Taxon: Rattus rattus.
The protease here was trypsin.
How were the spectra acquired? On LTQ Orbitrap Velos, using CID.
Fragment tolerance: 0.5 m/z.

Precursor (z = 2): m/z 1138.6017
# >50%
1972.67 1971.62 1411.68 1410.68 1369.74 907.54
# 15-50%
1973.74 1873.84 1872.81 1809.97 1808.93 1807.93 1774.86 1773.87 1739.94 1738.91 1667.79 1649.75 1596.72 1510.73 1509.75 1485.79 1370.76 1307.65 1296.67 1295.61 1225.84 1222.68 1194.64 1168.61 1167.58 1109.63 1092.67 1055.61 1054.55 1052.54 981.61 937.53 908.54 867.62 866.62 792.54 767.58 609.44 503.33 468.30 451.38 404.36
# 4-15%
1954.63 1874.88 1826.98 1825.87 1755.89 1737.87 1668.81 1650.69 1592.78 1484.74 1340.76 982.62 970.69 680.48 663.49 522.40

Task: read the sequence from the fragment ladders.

Since the precursor at m/z 1138.6017 has charge 2+, its neutral mass is 2275.189 Da.

From a start of water plus a proton (19.018), the y ions read from the C-terminal end:
y1 451.38: +432.36 = K(+304.21)
y2 522.40: +71.02 = A
y3 609.44: +87.04 = S
y4 680.48: +71.04 = A
y5 767.58: +87.10 = S
y6 866.62: +99.04 = V
y7 981.61: +114.99 = D
y8 1109.63: +128.02 = Q
y9 1222.68: +113.05 = L/I
y10 1369.74: +147.06 = F
y11 1484.74: +115.00 = D
y13 1773.87: +289.13 = possibly C(+57.02) + E (order not shown)
y14 1872.81: +98.94 = V
What is left from the last y ion to MH+: 403.39 = V with the terminal +304.21

Beginning at a proton (1.007), read the b ions from the N-terminus:
b1 404.36: +403.35 = V with the terminal +304.21
b2 503.33: +98.97 = V
b3 663.49: +160.16 = C(+57.02)
b4 792.54: +129.05 = E
b5 907.54: +115.00 = D
b6 1054.55: +147.01 = F
b7 1167.58: +113.03 = L/I
b8 1295.61: +128.03 = Q
b9 1410.68: +115.07 = D
b10 1509.75: +99.07 = V
b11 1596.72: +86.97 = S
b12 1667.79: +71.07 = A
b14 1825.87: +158.08 = possibly A + S, or G + T (order not shown)
Mass difference, last b ion to MH+ minus H2O: 432.32 = K(+304.21)

For the matched peptide, (+304.21)-VVC(+57.02)EDFLQDVSASAK(+304.21), the calculated mass is 2275.198 Da. The steps do not tell L from I, so the letters chosen there are not shown by the ladders.

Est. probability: 99%
Ion assignments:
451.38: y1+
522.40: y2+
609.44: y3+
680.48: y4+
767.58: y5+
866.62: y6+
981.61: y7+
1109.63: y8+
1222.68: y9+
1369.74: y10+
1484.74: y11+
1773.87: y13+
1872.81: y14+
404.36: b1+
503.33: b2+
663.49: b3+
792.54: b4+
907.54: b5+
1054.55: b6+
1167.58: b7+
1295.61: b8+
1410.68: b9+
1509.75: b10+
1596.72: b11+
1667.79: b12+
1825.87: b14+
1092.67: y8-NH3+
1755.89: y13-H2O+
1649.75: b12-H2O+
1737.87: b13-NH3+
1807.93: b14-H2O+
867.62: y6+ M+1
908.54: b5+ M+1
982.62: y7+ M+1
1055.61: b6+ M+1
1168.61: b7+ M+1
1296.67: b8+ M+1
1370.76: y10+ M+1
1411.68: b9+ M+1
1510.73: b10+ M+1
1650.69: b12-H2O+ M+1
1668.81: b12+ M+1
1774.86: y13+ M+1
1826.98: b14+ M+1
1873.84: y14+ M+1